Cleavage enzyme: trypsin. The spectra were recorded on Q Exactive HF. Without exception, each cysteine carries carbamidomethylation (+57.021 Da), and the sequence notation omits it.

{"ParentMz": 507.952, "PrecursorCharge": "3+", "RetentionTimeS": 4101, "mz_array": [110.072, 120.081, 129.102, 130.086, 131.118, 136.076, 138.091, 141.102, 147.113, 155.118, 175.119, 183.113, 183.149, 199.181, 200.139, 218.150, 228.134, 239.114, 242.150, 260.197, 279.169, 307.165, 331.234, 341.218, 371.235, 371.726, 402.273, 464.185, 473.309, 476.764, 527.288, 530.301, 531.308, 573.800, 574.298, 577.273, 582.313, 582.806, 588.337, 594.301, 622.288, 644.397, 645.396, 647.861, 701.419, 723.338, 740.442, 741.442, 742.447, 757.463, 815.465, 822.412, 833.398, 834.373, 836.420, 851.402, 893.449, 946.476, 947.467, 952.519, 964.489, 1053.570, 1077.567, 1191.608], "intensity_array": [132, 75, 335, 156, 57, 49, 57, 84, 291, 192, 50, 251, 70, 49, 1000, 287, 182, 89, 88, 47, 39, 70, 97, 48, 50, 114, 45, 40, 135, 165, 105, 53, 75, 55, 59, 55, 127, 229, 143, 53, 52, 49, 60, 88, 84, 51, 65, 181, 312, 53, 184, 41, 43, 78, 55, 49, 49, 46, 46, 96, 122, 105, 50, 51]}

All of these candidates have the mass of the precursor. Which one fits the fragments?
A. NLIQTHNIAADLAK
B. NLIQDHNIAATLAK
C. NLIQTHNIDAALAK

It's C: NLIQTHNIDAALAK. b and y ion matches: 14 for A, 9 for B and 16 for C.

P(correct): 99%
Peak identities: immonium H (110.072); y1-H2O (129.102); y1-NH3 (130.086); y1 (147.113); a2 (200.139); y2 (218.150); b2 (228.134); int TH (239.114); int IQ (242.150); y3 (331.234); b3 (341.218); y4 (402.273); y5 (473.309); y9++ (476.764); y10++ (527.288); y11-H2O++ (582.313); y11-NH3++ (582.806); y6 (588.337); y12++ (647.861); y7 (701.419); y8 (815.465); y9 (952.519); y10 (1053.570); b11 (1191.608)